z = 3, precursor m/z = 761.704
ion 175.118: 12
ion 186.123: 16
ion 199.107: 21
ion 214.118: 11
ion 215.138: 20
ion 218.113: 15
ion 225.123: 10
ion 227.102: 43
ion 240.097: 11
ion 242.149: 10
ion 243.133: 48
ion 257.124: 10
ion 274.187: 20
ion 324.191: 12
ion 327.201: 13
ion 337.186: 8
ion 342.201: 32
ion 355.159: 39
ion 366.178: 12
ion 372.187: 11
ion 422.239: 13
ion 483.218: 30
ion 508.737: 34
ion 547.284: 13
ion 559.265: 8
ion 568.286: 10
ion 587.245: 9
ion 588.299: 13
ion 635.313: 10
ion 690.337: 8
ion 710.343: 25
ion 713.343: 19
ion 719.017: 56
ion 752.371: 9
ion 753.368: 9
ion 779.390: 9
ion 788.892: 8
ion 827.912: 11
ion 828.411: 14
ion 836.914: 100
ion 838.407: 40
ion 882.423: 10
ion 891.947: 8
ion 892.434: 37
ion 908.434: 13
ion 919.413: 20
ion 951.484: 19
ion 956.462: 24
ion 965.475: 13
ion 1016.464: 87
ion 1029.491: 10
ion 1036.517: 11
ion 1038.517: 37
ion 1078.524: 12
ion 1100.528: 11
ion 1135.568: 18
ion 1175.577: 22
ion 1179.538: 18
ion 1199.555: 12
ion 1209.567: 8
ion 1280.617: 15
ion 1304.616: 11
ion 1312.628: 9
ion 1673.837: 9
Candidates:
  GAPEQQPSALEHSIQYSGEVR - secure, 99%
Monoisotopic mass: 2282.0927 Da
Bonds covered: 14 of 20
Source protein: Catalase (CAT, P04040)
Fragment ions:
ion 175.118: 12 [y1+]
ion 186.123: 16 [?]
ion 199.107: 21 [?]
ion 214.118: 11 [?]
ion 215.138: 20 [?]
ion 218.113: 15 [?]
ion 225.123: 10 [?]
ion 227.102: 43 [?]
ion 240.097: 11 [?]
ion 242.149: 10 [?]
ion 243.133: 48 [?]
ion 257.124: 10 [?]
ion 274.187: 20 [y2+]
ion 324.191: 12 [?]
ion 327.201: 13 [?]
ion 337.186: 8 [?]
ion 342.201: 32 [?]
ion 355.159: 39 [b4+]
ion 366.178: 12 [?]
ion 372.187: 11 [?]
ion 422.239: 13 [?]
ion 483.218: 30 [b5+]
ion 508.737: 34 [?]
ion 547.284: 13 [y5+]
ion 559.265: 8 [?]
ion 568.286: 10 [?]
ion 587.245: 9 [?]
ion 588.299: 13 [?]
ion 635.313: 10 [int(PSALEH)]
ion 690.337: 8 [?]
ion 710.343: 25 [y6+]
ion 713.343: 19 [?]
ion 719.017: 56 [y19+++]
ion 752.371: 9 [?]
ion 753.368: 9 [?]
ion 779.390: 9 [y14-H2O++]
ion 788.892: 8 [?]
ion 827.912: 11 [y15-H2O++]
ion 828.411: 14 [y15-H2O++ M+1]
ion 836.914: 100 [y15++]
ion 838.407: 40 [y7+]
ion 882.423: 10 [?]
ion 891.947: 8 [y16-H2O++]
ion 892.434: 37 [y16-NH3++]
ion 908.434: 13 [?]
ion 919.413: 20 [?]
ion 951.484: 19 [y8+]
ion 956.462: 24 [y17-NH3++]
ion 965.475: 13 [?]
ion 1016.464: 87 [?]
ion 1029.491: 10 [y18++]
ion 1036.517: 11 [?]
ion 1038.517: 37 [y9+]
ion 1078.524: 12 [?]
ion 1100.528: 11 [?]
ion 1135.568: 18 [?]
ion 1175.577: 22 [y10+]
ion 1179.538: 18 [?]
ion 1199.555: 12 [?]
ion 1209.567: 8 [?]
ion 1280.617: 15 [?]
ion 1304.616: 11 [y11+]
ion 1312.628: 9 [?]
ion 1673.837: 9 [?]

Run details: Source organism: Homo sapiens. Recorded for this sample: strain: K562; treatment: none (nuclear proteome); extract: nuclear extract, FASP digest; method: label-free, UPS2 spike-in. Fragmentation by HCD.